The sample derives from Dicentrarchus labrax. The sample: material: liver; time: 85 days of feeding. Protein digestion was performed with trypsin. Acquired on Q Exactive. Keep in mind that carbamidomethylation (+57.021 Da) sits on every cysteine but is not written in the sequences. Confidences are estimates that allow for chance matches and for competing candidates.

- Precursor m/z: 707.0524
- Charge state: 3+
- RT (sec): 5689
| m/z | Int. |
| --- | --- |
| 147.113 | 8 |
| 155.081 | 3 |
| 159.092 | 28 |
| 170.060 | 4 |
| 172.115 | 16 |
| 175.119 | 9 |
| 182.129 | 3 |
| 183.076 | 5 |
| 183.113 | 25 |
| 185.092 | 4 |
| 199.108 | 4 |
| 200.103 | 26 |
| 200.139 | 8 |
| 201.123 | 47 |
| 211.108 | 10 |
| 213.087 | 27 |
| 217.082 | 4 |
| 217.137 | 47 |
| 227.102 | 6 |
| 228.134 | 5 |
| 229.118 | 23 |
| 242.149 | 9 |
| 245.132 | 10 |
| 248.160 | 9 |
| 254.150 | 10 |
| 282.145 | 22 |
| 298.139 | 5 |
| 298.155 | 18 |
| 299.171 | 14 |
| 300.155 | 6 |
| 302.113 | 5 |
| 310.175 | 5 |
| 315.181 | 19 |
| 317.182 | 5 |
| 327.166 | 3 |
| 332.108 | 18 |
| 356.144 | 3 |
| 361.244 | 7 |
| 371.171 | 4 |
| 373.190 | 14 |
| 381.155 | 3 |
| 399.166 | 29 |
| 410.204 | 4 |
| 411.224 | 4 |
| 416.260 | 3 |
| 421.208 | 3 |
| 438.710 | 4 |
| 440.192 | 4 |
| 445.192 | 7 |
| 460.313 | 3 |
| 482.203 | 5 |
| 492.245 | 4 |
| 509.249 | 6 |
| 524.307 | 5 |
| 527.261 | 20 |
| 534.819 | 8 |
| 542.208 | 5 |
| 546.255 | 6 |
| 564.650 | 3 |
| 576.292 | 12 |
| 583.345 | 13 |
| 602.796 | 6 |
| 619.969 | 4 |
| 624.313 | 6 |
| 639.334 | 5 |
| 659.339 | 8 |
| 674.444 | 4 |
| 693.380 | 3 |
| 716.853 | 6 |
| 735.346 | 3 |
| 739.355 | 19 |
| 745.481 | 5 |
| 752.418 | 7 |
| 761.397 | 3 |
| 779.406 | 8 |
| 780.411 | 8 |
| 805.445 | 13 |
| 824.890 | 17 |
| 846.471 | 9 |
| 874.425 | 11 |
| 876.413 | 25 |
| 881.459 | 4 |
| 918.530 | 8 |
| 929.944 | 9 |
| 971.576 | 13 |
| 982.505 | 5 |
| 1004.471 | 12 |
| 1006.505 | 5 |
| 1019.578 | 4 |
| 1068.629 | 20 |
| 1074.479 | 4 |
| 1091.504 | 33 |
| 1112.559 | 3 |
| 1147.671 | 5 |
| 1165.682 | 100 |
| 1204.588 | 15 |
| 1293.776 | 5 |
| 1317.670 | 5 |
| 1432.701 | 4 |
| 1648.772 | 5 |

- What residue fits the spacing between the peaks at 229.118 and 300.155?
  The spacing of 71.037 matches alanine (A), whose residue mass is 71.037.

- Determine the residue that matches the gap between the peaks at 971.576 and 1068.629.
  The interval measures 97.053 and matches proline (P), residue mass 97.053.

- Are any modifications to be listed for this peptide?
  No, there is none to report.

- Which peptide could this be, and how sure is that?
  EVAQPDWKPPPEATLVLTK (0.99)

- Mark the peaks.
  1165.682 = y11 | 201.123 = a2 | 399.166 = PDW internal | 159.092 = imm. W | 229.118 = b2 | 282.145 = b3-H2O | 527.261 = PDWK internal | 1068.629 = y10 | 299.171 = VAQ internal | 971.576 = y9 | 583.345 = y11^2 | 211.108 = b2-H2O | 846.471 = y15^2 | 248.160 = y2 | 534.819 = y10^2 | 147.113 = y1 | 361.244 = y3 | 624.313 = PDWKP internal | 300.155 = b3 | 745.481 = y7 | 1147.671 = y11-H2O | 298.139 = PEA internal | 1293.776 = y12 | 492.245 = PPPEA internal | 410.204 = b4-H2O | 674.444 = y6 | 421.208 = PPPE internal | 460.313 = y4
Likely also present: KPGVYFSPEETELDLTYK, 3+, precursor 706.02. Ions: 310.175 = y2 | 411.224 = y3 | 524.307 = y4 | 639.334 = y5 | 752.418 = y6 | 779.406 = b7 | 881.459 = y7 | 982.505 = y8